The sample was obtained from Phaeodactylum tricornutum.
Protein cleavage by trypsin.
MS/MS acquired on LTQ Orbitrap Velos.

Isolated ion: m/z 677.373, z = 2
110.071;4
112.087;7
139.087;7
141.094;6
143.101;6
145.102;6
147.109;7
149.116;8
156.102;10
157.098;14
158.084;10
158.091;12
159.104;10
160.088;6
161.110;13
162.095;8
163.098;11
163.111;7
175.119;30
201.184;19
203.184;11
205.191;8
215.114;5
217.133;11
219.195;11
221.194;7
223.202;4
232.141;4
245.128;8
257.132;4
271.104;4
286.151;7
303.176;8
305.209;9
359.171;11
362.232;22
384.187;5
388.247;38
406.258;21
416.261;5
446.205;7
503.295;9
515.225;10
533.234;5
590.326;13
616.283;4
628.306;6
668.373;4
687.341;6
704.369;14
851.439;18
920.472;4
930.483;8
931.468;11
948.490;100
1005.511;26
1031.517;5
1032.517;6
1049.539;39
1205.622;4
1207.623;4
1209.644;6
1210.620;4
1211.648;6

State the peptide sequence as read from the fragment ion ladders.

The precursor appears at m/z 677.373 with charge 2+; its neutral mass is 1352.731 Da.

Beginning at water plus a proton (19.018), read the y ions from the C-terminus:
y1 175.119: +156.101 = R
y2 232.141: +57.022 = G
y3 303.176: +71.035 = A
y4 416.261: +113.085 = L/I
y5 503.295: +87.034 = S
y6 590.326: +87.031 = S
y7 704.369: +114.043 = N
y8 851.439: +147.070 = F
y9 948.490: +97.051 = P
The gap from the last y ion to the whole peptide (MH+) is 405.25, which corresponds to T with the terminal +304.21

The peptide [+304.2054]-TPFNSSIAGR is the match, with a theoretical mass of 1352.736 Da. The mass differences alone cannot distinguish L from I.

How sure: 0.99
Marked peaks: 112.087 imm. R-17 | 158.091 y1-17 | 175.119 y1 | 215.114 y2-17 | 232.141 y2 | 286.151 y3-17 | 303.176 y3 | 359.171 int. PFN | 406.258 b1 | 416.261 y4 | 446.205 int. PFNS | 503.295 y5 | 533.234 int. PFNSS | 590.326 y6 | 668.373 prec-18(2+) | 687.341 y7-17 | 704.369 y7 | 851.439 y8 | 920.472 b6-18 | 930.483 y9-18 | 931.468 y9-17 | 948.490 y9